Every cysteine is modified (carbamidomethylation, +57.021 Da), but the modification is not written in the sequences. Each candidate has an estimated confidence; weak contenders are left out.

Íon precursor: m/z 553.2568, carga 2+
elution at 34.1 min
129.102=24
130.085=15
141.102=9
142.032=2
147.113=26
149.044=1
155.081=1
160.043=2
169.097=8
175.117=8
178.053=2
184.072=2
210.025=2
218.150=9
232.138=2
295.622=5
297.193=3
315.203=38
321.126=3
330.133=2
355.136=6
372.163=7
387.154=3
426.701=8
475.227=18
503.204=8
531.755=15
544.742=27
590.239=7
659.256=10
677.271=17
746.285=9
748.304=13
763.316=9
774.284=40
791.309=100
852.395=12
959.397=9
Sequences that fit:
  (+43.01)-RGDMSSNPAK	0.85
Modifications: carbamylation on the N-terminus
Calculated monoisotopic mass: 1104.4982 Da
Precursor mass error: +0.8 ppm
Bond coverage: 7 of 9
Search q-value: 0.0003
From protein: Tenascin (TNC, P24821)
Protein's organism: Homo sapiens
Measured neutral mass: 1104.499 Da
Residues the ladder does not order: R1-D3
Ion assignments:
- 129.10: y1-18
- 130.09: y1-17
- 141.10: int. PA-28
- 147.11: y1
- 169.10: int. PA
- 218.15: y2
- 295.62: b5(2+)
- 297.19: y3-18
- 315.20: y3
- 330.13: b6-18(2+)
- 355.14: b3-17
- 372.16: b3
- 387.15: b7-18(2+)
- 503.20: b4
- 544.74: p-17(2+)
- 590.24: b5
- 659.26: b6-18
- 677.27: b6
- 763.32: a7
- 774.28: b7-17
- 791.31: b7
- 959.40: b9

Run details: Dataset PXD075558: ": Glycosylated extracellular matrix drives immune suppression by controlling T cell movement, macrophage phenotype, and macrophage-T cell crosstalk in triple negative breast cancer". Sampled organism(s): Homo sapiens. Proteins were cut into peptides with trypsin. The mass spectrometer used for acquisition was Q Exactive.